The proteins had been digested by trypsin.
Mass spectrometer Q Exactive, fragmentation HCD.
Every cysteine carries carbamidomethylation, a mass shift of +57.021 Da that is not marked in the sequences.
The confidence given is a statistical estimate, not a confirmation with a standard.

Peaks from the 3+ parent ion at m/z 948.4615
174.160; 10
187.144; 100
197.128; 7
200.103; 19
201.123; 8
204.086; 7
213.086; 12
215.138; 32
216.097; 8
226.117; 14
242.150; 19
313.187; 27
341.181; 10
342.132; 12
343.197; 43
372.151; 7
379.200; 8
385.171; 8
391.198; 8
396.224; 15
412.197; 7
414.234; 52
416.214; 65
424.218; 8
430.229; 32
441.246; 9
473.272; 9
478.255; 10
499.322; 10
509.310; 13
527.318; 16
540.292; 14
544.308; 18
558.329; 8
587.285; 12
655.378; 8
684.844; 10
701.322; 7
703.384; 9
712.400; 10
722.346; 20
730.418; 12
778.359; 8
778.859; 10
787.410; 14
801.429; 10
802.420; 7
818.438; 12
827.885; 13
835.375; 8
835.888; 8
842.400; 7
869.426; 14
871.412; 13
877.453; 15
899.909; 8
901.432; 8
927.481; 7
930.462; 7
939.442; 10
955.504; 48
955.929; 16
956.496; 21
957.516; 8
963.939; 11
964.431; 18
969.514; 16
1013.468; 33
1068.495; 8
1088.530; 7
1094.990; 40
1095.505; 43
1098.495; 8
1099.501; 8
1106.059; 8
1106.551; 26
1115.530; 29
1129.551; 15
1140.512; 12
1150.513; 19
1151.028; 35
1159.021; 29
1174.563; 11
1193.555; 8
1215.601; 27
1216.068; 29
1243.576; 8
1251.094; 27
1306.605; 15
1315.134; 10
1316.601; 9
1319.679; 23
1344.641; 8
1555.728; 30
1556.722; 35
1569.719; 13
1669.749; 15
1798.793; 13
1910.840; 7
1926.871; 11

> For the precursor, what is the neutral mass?
2842.363 Da. Working: subtract the proton mass 1.00728 from the m/z, then multiply by 3.

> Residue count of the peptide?
Peptide length = 25 residues.

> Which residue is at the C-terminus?
Lysine, written K.

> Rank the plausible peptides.
TLQALQYVQENPDEVCPAGWKPGDK
Estimated probability: 99%

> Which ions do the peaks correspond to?
187.14 → a2
197.13 → b2-H2O
200.10 → int QA
213.09 → int PD
215.14 → b2
226.12 → int PAG
242.15 → int LQ
313.19 → int LQA
342.13 → int PDE
343.20 → b3
372.15 → int QEN
391.20 → int QYV
396.22 → b4-H2O
412.20 → int PAGW
414.23 → b4
416.21 → y4
441.25 → int QALQ
478.26 → y9++
499.32 → a5
509.31 → b5-H2O
527.32 → b5
540.29 → int PAGWK
544.31 → y5
655.38 → b6
778.36 → y14++
778.86 → y14++ isotope
787.41 → y7
801.43 → b7-NH3
818.44 → b7
835.38 → y15++
899.91 → y16++
955.50 → y9
963.94 → y17++
1013.47 → y18++
1094.99 → y19++
1098.50 → y10-NH3
1099.50 → y10-NH3 isotope
1115.53 → y10
1150.51 → y20-NH3++
1159.02 → y20++
1251.09 → y22++
1306.61 → y23-NH3++
1315.13 → y23++
1555.73 → y14
1556.72 → y14 isotope
1669.75 → y15
1798.79 → y16
1926.87 → y17

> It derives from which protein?
thioredoxin-dependent peroxiredoxin (LOC104245700, A0A1U7YLE7, Nicotiana sylvestris), residues 228 to 252 (shared; other genes: 1).

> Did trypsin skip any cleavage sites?
No.